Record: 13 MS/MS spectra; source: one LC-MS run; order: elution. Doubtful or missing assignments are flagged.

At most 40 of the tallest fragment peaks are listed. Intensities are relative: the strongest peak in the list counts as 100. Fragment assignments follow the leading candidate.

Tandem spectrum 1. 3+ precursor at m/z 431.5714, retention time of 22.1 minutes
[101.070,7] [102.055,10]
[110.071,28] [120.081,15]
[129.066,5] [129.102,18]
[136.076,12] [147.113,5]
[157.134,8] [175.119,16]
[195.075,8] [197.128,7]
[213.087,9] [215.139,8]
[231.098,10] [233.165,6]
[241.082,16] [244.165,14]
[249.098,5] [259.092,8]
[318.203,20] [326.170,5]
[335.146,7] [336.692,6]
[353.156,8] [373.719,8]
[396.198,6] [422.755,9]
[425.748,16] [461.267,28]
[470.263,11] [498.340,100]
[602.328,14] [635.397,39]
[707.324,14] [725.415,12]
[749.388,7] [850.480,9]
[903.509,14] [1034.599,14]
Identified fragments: y1 +R at 175.119; y4 +PIL at 498.340; y5 +H at 635.397; y5++ at 318.203; y7++ +SQ at 425.748; y8++ +A at 461.267; b2 +EE at 259.092; y6-NH3++ at 373.719; y8-H2O at 903.509; b2-H2O at 241.082; a1 at 102.055; a2 at 231.098; internal-SQH-H2O at 335.146; internal-SQH at 353.156; immonium Q at 101.070; immonium H at 110.071
Best hit: EELASQHPILR (very strong, 99%)

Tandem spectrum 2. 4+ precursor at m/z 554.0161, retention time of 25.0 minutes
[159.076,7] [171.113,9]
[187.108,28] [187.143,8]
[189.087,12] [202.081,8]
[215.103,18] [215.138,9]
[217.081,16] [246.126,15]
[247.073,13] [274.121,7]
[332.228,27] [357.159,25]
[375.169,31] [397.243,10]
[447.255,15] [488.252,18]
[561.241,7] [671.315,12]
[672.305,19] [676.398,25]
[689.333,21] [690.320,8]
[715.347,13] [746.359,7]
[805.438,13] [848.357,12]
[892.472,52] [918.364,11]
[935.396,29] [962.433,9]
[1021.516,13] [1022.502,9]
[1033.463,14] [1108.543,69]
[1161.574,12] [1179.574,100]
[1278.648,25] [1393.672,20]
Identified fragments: y3 +GKK at 332.228; y4 +D at 447.255; y6 +TK at 676.398; y7 +E at 805.438; y8 +S at 892.472; y9 +E at 1021.516; y10 +S at 1108.543; y11 +A at 1179.574; y12 +V at 1278.648; y13 +D at 1393.672; b2 +LT at 215.138; b3 +C(cam) at 375.169; b4 +L at 488.252; b6 +SN at 689.333; b8 +MD at 935.396; y11-H2O at 1161.574; b3-H2O at 357.159; b6-H2O at 671.315; b6-NH3 at 672.305; b8-NH3 at 918.364; a2 at 187.143; internal-AS at 159.076; internal-VA at 171.113; internal-DV-CO at 187.108; internal-SE-CO at 189.087; internal-SN at 202.081; internal-DV at 215.103; internal-SE at 217.081; internal-C(cam)L-CO at 246.126; internal-MD at 247.073; internal-C(cam)L at 274.121
Best hit: LTC(cam)LSNMDVASESETKDGKK (very strong, 99%)

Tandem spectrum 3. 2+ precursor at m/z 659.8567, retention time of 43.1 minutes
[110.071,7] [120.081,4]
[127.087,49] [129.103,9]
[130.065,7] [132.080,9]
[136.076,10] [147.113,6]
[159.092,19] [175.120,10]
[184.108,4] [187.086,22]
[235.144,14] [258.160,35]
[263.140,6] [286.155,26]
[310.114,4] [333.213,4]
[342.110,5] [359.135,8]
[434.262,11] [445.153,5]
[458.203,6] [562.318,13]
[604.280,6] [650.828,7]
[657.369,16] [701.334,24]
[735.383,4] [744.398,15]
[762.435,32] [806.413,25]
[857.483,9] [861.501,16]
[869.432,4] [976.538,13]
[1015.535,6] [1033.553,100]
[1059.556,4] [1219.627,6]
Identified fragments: y1 +K at 147.113; y3 +SV at 333.213; y4 +T at 434.262; y5 +Q at 562.318; y7 +TV at 762.435; y8 +V at 861.501; y9 +D at 976.538; y10 +G at 1033.553; y11 +W at 1219.627; b2 +VW at 286.155; b4 +GD at 458.203; y1-H2O at 129.103; y10-H2O at 1015.535; a2 at 258.160; internal-WGD at 359.135; immonium W at 159.092
Best hit: VWGDVTVQTSVK (very strong, 99%)

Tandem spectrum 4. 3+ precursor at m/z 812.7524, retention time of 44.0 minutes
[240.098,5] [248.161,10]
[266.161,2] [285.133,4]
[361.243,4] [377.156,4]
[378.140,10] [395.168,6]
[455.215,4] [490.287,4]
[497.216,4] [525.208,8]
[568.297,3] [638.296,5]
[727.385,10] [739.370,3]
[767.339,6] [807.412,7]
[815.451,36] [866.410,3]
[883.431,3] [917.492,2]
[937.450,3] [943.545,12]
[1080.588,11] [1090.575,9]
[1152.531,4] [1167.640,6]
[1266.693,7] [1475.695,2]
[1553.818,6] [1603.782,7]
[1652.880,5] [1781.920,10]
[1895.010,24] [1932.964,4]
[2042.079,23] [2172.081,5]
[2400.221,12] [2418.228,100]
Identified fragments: y2 +TK at 248.161; y3 +I at 361.243; y4 +E at 490.287; y7 +PVE at 815.451; y8 +K at 943.545; y10 +SH at 1167.640; y11 +V at 1266.693; y14 +ASE at 1553.818; y15 +V at 1652.880; y16 +E at 1781.920; y17 +L at 1895.010; y18 +F at 2042.079; b3 +QEH at 395.168; b7 at 883.431; b2-H2O at 240.098; b3-H2O at 377.156; b3-NH3 at 378.140; b4-NH3 at 525.208; b5-NH3 at 638.296; b6-NH3 at 767.339; b7-NH3 at 866.410; b8-NH3 at 937.450; b10-H2O at 1152.531; b13-H2O at 1475.695; b14-H2O at 1603.782; internal-HK at 266.161; internal-HF at 285.133; internal-PVEE at 455.215; internal-PVEEI at 568.297
Best hit: QEHFLEVASEVSHKPVEEITK (very strong, 99%)

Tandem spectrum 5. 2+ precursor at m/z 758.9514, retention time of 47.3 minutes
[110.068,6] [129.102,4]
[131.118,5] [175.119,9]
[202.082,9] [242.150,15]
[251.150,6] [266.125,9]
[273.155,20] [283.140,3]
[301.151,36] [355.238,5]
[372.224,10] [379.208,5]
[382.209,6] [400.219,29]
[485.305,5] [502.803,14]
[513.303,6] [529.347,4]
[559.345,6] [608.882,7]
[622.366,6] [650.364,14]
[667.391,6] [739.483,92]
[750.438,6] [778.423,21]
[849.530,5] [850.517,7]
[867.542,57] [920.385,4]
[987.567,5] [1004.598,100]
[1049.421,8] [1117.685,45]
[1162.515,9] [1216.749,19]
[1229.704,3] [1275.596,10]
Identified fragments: y1 +R at 175.119; y4 +QLI at 529.347; y6 +PI at 739.483; y7 +Q at 867.542; y8 +H at 1004.598; y8++ at 502.803; y9 +I at 1117.685; y9++ at 559.345; y10 +V at 1216.749; y10++ at 608.882; b3 +SGG at 202.082; b4 +V at 301.151; b5 +V at 400.219; b6 +I at 513.303; b7 +H at 650.364; b8 +Q at 778.423; b12 at 1229.704; y7-NH3 at 850.517; y8-NH3 at 987.567; b4-H2O at 283.140; b5-H2O at 382.209; a4 at 273.155; a5 at 372.224; a6 at 485.305; a7 at 622.366; prec-NH3++ at 750.438; internal-IQ at 242.150; internal-IH at 251.150; internal-HQ at 266.125; internal-IHQ at 379.208
Best hit: SGGVVIHQPIQLIR (very strong, 99%)

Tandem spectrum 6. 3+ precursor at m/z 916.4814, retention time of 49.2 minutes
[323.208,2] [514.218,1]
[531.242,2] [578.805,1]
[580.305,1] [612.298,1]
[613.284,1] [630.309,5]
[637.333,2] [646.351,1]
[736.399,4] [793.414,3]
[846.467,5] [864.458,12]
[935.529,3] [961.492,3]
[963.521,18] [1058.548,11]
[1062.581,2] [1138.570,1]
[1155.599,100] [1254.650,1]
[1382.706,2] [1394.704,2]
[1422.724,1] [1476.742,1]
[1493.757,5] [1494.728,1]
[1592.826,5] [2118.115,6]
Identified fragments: y6 at 646.351; y8 +SL at 846.467; y9 +D at 961.492; y10 +P at 1058.548; y11 +P at 1155.599; y21 at 2118.115; b5 at 531.242; b6 +V at 630.309; b14 at 1422.724; b15 +A at 1493.757; b16 +V at 1592.826; y11-NH3 at 1138.570; b5-NH3 at 514.218; b6-H2O at 612.298; b6-NH3 at 613.284; b15-NH3 at 1476.742; internal-PPK at 323.208; internal-PPKQE at 580.305; internal-PPKQEG at 637.333
Best hit: VTSENVPPKQEGVGAVPPDSLAAESIR (strong, 90%)

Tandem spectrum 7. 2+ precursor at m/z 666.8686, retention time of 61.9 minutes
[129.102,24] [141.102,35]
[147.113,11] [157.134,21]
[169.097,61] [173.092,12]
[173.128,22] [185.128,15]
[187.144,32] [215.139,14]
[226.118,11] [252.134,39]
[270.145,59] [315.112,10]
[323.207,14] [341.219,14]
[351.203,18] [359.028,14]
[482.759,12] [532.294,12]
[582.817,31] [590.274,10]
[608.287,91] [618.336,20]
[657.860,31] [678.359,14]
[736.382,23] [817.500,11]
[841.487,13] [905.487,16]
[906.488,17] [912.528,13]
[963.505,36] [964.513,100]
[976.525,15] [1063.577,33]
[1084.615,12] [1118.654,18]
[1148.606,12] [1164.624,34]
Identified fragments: y6 at 678.359; y8 +NI at 905.487; y9 +A at 976.525; y11 +TA at 1148.606; b2 +AI at 185.128; y8-CH4SO at 841.487; y9-CH4SO at 912.528; y11-CH4SO at 1084.615; a2 at 157.134; prec-H2O++ at 657.860; y8 iso1 at 906.488
Best hit: AITAANIM(ox)SLGVR (strong, 90%)

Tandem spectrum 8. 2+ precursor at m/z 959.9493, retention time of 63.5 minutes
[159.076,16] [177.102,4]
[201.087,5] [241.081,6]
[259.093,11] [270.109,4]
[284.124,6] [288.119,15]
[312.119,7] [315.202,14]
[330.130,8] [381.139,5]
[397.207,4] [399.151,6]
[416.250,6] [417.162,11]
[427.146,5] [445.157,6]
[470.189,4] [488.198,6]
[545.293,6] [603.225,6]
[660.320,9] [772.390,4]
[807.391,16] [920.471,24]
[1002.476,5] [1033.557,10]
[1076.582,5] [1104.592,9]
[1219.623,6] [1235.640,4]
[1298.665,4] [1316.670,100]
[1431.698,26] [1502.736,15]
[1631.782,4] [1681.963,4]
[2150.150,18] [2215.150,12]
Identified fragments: y3 +PAK at 315.202; y4 +T at 416.250; y5 +E at 545.293; y6 +D at 660.320; y7 +F at 807.391; y8 +L at 920.471; y9 +I at 1033.557; y10 +A at 1104.592; y11 +D at 1219.623; y12 +P at 1316.670; y13 +D at 1431.698; y14 +A at 1502.736; y15 +E at 1631.782; b2 +SA at 159.076; b3 +E at 288.119; b4 +E at 417.162; b5 +A at 488.198; b6 +D at 603.225; y12-H2O at 1298.665; b3-H2O at 270.109; b4-H2O at 399.151; b5-H2O at 470.189; internal-AE at 201.087; internal-EE-H2O at 241.081; internal-EE at 259.093; internal-ADP at 284.124; internal-AEE-H2O at 312.119; internal-AEE at 330.130; internal-PDAI at 397.207; internal-EEAD at 445.157
Best hit: SAEEADPDAILFDETPAK (very strong, 99%)

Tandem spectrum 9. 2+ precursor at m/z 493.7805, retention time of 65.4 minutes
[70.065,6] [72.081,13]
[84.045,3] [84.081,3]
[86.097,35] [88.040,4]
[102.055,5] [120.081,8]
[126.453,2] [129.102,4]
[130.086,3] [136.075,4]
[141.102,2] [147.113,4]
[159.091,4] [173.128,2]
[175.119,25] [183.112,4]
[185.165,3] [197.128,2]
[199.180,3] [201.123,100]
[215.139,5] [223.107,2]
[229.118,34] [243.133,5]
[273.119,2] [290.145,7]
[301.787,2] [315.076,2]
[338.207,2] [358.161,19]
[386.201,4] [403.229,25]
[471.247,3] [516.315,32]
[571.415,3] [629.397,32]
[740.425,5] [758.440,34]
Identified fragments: y1 +R at 175.119; y2 +D at 290.145; y3 +L at 403.229; y4 +I at 516.315; y5 +L at 629.397; y6 +E at 758.440; b2 +DL at 229.118; b3 +E at 358.161; b4 +L at 471.247; y2-NH3 at 273.119; y3-NH3 at 386.201; y6-H2O at 740.425; a1 at 88.040; a2 at 201.123; internal-LE-CO at 215.139; internal-LE at 243.133; immonium E-H2O at 84.045; immonium L/I at 86.097; immonium E at 102.055
Best hit: DLELILDR (very strong, 99%)

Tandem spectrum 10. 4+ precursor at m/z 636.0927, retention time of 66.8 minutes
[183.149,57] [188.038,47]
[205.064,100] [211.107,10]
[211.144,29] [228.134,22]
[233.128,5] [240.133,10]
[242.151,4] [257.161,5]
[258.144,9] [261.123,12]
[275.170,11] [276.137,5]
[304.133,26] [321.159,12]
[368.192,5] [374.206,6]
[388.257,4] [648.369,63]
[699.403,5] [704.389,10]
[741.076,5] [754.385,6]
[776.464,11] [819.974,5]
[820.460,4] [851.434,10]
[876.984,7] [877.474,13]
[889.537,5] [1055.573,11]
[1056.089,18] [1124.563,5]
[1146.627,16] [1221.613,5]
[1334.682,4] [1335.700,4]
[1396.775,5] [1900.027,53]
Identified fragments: y2 +QK at 275.170; y3 +I at 388.257; y5 +PY at 648.369; y6 +K at 776.464; y7 +L at 889.537; y11 at 1396.775; y13++ +IE at 819.974; y14++ +N at 876.984; y15 +F at 1900.027; y17++ +PI at 1055.573; b2 +GM(ox) at 205.064; b3 +V at 304.133; y2-H2O at 257.161; y2-NH3 at 258.144; b3-CH4SO at 240.133; b4-CH4SO at 368.192; a3 at 276.137; internal-PI-CO at 183.149; internal-PI at 211.144; internal-VQ at 228.134; internal-PY-CO at 233.128; internal-IQ at 242.151; internal-PY at 261.123; internal-PYI at 374.206
Best hit: GM(ox)VQPIFNIEHIQELKPYIQK (very strong, 99%)

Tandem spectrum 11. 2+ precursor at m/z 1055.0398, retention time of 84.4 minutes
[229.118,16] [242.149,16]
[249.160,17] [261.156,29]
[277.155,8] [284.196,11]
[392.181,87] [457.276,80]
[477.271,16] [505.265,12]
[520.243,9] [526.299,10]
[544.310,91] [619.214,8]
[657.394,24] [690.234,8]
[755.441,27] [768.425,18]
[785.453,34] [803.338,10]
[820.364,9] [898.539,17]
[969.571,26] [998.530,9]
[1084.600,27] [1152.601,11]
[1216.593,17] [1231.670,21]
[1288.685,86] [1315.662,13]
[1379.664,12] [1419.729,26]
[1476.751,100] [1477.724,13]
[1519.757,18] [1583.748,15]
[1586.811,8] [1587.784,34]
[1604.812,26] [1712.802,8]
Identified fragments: y2 +NK at 261.156; y4 +PV at 457.276; y5 +S at 544.310; y6 +I at 657.394; y7 +Q at 785.453; y8 +I at 898.539; y9 +A at 969.571; y10 +D at 1084.600; y11 +F at 1231.670; y12 +G at 1288.685; y13 +M at 1419.729; y14 +G at 1476.751; y15 +Q at 1604.812; b2 +LD at 229.118; b3 +Y at 392.181; b4 +I at 505.265; y5-H2O at 526.299; y7-NH3 at 768.425; y15-H2O at 1586.811; y15-NH3 at 1587.784; a4 at 477.271; internal-IQ at 242.149; internal-YI-CO at 249.160; internal-YI at 277.155; internal-DYIQ at 520.243
Best hit: LDYIQGMGFDAIQISPVNK (very strong, 99%)
Further peaks fit a co-eluting peptide: GLILEGFYAM(ox)NEPELQIR [z=2] - b3 at 284.196; y6 at 755.441; y8 at 998.530; y10 at 1216.593; y11 at 1379.664; y13 at 1583.748; y14 at 1712.802

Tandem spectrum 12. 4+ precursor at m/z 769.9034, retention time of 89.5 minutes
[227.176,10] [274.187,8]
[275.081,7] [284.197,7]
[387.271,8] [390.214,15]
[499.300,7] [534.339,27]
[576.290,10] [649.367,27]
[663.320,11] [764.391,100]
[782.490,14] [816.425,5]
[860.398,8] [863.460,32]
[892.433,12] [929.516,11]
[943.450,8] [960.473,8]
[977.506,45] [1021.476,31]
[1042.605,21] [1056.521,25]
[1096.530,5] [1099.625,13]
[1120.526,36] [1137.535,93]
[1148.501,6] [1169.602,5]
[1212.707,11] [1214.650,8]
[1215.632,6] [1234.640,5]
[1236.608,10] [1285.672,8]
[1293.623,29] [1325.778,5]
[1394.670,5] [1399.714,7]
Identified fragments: y2 +VR at 274.187; y3 +L at 387.271; y4 +F at 534.339; y5 +D at 649.367; y6 +D at 764.391; y7 +V at 863.460; y8 +N at 977.506; y9 +C(cam) at 1137.535; y10 +V at 1236.608; y11 +G at 1293.623; y12 +T at 1394.670; b3 +GLL at 284.197; b8 at 782.490; b11 +PGY at 1099.625; b12 +I at 1212.707; y8-NH3 at 960.473; internal-C(cam)N at 275.081
Best hit: GLLGSVVRPGYILGDANTGVC(cam)NVDDFLVR (very strong, 99%)
Further peaks fit a co-eluting peptide: LINDTSDTLTLVEQTSWWGK [z=3] - b2 at 227.176; y3 at 390.214; y4 at 576.290; y5 at 663.320; b8 at 860.398; y7 at 892.433; y8 at 1021.476

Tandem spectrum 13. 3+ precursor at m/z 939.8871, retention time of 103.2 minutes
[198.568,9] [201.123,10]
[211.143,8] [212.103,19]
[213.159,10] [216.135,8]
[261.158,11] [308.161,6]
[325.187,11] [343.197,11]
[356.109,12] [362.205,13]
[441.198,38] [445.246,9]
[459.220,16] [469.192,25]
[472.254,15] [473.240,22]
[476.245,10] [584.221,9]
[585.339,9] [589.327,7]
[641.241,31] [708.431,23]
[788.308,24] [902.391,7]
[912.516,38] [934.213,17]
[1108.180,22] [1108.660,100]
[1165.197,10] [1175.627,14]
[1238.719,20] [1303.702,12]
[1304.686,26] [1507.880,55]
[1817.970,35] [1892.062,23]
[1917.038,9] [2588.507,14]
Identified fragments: y2 +NK at 261.158; y9 at 912.516; y14 at 1507.880; y18 at 1892.062; y24 at 2588.507; b3 +QTI at 343.197; b2-H2O at 212.103; b3-H2O at 325.187; b4-H2O at 472.254; b4-NH3 at 473.240; b5-H2O at 585.339; prec-NH3+++ at 934.213; internal-TIF at 362.205; internal-VDPE at 441.198
Best hit: QTIFLPLIGLVDPEKLKPGDLIGVNK (weak, 60%)

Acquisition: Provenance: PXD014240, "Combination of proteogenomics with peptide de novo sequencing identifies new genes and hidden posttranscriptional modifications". In terms of species, the sample is from Sordaria macrospora. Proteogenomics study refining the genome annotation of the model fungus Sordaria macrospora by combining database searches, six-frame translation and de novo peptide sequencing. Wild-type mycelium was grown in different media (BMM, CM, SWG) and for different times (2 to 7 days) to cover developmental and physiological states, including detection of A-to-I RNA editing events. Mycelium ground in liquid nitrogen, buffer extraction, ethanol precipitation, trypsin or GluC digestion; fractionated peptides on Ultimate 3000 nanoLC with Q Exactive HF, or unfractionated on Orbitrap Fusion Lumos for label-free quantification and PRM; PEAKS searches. Sample conditions: strain: R19027 (wild type); genotype: wild type; genome: PRJNA391581; material: mycelium; time: 7 days; medium: BMM liquid medium; method: trypsin digestion, pH 8. Enzymatic digestion was performed using trypsin.